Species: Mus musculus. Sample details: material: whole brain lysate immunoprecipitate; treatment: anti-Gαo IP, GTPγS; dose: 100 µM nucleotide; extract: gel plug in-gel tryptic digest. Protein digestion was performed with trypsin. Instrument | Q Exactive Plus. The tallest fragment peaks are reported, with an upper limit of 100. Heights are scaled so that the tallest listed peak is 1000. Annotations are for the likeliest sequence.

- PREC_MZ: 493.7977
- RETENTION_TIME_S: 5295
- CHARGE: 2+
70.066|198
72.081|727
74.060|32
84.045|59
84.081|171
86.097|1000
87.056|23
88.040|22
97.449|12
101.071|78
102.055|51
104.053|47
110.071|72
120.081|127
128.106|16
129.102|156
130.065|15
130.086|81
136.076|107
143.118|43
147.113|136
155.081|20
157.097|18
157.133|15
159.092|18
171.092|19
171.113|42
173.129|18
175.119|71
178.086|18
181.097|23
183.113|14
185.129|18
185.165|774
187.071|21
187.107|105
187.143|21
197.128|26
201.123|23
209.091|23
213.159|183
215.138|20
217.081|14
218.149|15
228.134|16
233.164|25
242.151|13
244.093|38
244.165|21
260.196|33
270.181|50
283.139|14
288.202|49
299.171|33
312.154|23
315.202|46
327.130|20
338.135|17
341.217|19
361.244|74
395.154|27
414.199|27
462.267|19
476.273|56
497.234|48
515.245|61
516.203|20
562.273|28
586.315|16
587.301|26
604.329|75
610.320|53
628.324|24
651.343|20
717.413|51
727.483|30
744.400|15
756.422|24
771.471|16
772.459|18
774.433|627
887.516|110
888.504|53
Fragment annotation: immonium V (72.081); immonium T (74.060); immonium Q-NH3 (84.045); immonium K-NH3 (84.081); immonium L/I (86.097); immonium D (88.040); immonium Q (101.071); y1-H2O+ (129.102); y1-NH3+ (130.086); int(LG-CO) (143.118); y1+ (147.113); int(LG) (171.113); a2+ (185.165); int(TI-CO) (187.143); int(TI-H2O) (197.128); b2+ (213.159); int(TI) (215.138); int(DT) (217.081); int(LQ) (242.151); int(QD) (244.093); y2+ (260.196); b3+ (270.181); int(GLQ) (299.171); y3+ (361.244); int(GLQD) (414.199); y4+ (476.273); y5-H2O+ (586.315); y5-NH3+ (587.301); y5+ (604.329); y6+ (717.413); y7-H2O+ (756.422); y7+ (774.433); y8+ (887.516)
Possible identities: {"VLGLQDTIK": "near certain, 99%"}
Modified residues: none
Formula: C44H79N11O14
Calculated mass: 985.5808 Da
Precursor mass error: +0.1 ppm
Matched intensity: 73%
Bond coverage: 8 of 8
Protein match: Paralemmin-1 (Palm, Q9Z0P4)
Position in protein: 316-324
Order taken from the database: none